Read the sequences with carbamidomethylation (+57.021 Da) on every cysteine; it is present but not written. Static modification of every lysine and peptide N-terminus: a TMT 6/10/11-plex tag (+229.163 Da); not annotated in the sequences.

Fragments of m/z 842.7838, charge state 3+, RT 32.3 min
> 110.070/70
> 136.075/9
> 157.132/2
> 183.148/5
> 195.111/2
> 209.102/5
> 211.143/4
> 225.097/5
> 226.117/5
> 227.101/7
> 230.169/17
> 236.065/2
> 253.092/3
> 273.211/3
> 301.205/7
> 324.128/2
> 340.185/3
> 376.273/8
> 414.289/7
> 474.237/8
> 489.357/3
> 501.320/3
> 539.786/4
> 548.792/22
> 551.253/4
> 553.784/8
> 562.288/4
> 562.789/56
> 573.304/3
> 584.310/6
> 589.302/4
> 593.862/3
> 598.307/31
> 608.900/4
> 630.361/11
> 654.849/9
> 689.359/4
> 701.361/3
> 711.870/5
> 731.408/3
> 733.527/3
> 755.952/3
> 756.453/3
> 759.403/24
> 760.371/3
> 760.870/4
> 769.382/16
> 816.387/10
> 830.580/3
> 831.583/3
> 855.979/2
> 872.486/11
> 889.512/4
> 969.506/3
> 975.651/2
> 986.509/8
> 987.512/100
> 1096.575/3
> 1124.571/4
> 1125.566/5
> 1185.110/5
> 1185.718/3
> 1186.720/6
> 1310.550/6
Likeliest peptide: EDVQDYSEDLQEIKK
Estimated probability: 90%
Other candidates: none
Mods: only the fixed ones
Elemental formula: C102[13C]12H183N22[15N]3O38
Calculated mass: 2525.3469 Da
Error: -6.9 ppm
Cleavages seen: 8 of 14
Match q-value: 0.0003
Order not fixed by the main ion series: E1-D2, Y6-D9, L10-Q11, E12-I13
Matched peaks: 376.273 -> y1 | 733.527 -> y2 | 975.651 -> y4 | 608.900 -> y6++ | 855.979 -> y10++ | 474.237 -> b2 | 573.304 -> b3 | 701.361 -> b4 | 816.387 -> b5 | 1310.550 -> b9 | 136.075 -> Imm-Y | 230.169 -> tag ion

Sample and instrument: The protein sample was treated with trypsin for digestion. The spectra were recorded with HCD fragmentation.